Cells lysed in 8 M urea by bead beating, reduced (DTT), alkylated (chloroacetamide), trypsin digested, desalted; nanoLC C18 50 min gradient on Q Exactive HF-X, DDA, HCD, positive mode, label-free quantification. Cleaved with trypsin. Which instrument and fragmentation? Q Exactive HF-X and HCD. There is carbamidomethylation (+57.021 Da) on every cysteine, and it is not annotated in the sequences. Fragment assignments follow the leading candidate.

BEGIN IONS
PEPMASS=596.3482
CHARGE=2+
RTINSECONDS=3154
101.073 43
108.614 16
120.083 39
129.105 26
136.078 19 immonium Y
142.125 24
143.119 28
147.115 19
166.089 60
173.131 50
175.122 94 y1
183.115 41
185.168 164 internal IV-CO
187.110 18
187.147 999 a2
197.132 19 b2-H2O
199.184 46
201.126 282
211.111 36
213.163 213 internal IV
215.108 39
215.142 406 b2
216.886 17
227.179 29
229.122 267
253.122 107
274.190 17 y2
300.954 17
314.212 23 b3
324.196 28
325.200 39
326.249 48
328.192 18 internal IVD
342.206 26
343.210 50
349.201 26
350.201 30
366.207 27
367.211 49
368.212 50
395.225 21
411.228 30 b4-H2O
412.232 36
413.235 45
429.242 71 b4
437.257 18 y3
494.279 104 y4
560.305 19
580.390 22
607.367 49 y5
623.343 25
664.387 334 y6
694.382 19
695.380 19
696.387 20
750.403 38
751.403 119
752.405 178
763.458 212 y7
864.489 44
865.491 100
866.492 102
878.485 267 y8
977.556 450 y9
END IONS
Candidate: TIVDVGLGYVR - 99%
Modifications: none
Mass error: +13.4 ppm
Share of listed intensity explained: 60%
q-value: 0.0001
Organism: Brochothrix thermosphacta
Residues the ladder does not order: T1-I2